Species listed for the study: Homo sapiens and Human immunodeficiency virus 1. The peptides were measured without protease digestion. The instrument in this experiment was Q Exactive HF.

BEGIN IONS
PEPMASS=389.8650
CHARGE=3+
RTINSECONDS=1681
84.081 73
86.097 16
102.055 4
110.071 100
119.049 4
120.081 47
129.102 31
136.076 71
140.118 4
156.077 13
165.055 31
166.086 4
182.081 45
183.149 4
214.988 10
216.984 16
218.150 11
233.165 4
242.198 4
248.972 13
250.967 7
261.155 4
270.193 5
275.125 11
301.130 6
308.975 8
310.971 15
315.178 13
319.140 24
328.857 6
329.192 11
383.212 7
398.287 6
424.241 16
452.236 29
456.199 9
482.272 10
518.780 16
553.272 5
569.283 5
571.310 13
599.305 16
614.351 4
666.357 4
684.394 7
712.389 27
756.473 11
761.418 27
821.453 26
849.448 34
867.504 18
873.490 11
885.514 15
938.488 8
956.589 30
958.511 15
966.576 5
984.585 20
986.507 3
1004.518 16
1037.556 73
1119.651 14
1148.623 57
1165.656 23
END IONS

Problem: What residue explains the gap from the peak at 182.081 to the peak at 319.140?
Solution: Peak-to-peak difference 137.059; matches histidine (H), residue mass 137.059.

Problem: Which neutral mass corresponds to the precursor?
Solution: The expression (m/z − 1.00728) × 3 evaluates to 1166.573 Da.

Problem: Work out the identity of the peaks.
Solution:
imm(L/I): 86.097
imm(H): 110.071
imm(F): 120.081
imm(Y): 136.076
y1: 182.081
y2-H2O: 301.130
b3: 315.178
y2: 319.140
a4: 424.241
b4: 452.236
y3: 456.199
y4: 569.283
a5: 571.310
b5: 599.305
a6: 684.394
b6: 712.389
a7: 821.453
b7: 849.448
a8: 958.511
b8: 986.507

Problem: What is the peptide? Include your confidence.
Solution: SARHFLHHY
Probability correct: 0.99
Further peaks fit a co-eluting peptide: RIKETKEVY/3 at m/z 389.22, with b2 270.193, b3 398.287, b6 756.473, b7 885.514, b8 984.585